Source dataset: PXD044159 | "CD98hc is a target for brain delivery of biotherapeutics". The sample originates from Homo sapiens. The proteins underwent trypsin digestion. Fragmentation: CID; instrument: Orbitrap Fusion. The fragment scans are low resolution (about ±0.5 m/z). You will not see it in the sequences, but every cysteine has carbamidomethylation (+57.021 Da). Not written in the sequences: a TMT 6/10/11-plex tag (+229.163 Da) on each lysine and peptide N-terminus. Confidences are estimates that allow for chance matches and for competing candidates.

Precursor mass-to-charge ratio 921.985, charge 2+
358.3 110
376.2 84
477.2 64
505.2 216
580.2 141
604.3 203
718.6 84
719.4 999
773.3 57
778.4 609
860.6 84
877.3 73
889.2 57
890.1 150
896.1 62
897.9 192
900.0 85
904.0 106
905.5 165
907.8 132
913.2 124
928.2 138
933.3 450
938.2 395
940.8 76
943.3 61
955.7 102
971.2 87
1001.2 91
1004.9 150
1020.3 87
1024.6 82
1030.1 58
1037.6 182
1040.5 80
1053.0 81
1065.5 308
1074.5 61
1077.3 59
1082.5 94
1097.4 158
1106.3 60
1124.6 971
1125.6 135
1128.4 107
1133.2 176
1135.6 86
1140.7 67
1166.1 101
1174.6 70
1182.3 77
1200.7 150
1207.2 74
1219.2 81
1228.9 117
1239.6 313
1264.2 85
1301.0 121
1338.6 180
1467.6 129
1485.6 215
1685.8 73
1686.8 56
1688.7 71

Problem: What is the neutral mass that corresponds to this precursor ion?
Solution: Neutral mass = 2 × (m/z − 1.00728) = 1841.955 Da.

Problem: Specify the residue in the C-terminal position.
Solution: Lysine (K).

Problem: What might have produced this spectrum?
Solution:
1. QFVDWCPTGFK (99%)

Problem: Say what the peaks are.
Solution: 719.4: b4, 1124.6: y7, 778.4: y5, 1239.6: y8, 1065.5: b6, 505.2: b2, 1485.6: y10, 604.3: b3, 1338.6: y9, 905.5: b5, 580.2: y3, 1125.6: y7 isotope, 1467.6: b10, 913.2: precursor-18^2+, 358.3: b1, 376.2: y1, 477.2: a2

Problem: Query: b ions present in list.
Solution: b1, b2, b3, b4, b5, b6 and b10.

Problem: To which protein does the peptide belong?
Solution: Tubulin alpha chain-like 3 (TUBAL3, A6NHL2), residues 349 to 359 (other genes whose proteins hold it: 7).

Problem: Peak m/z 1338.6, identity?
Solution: m/z 1338.6 corresponds to y9, i.e. the last 9 residues (VDWCPTGFK), charge 1+.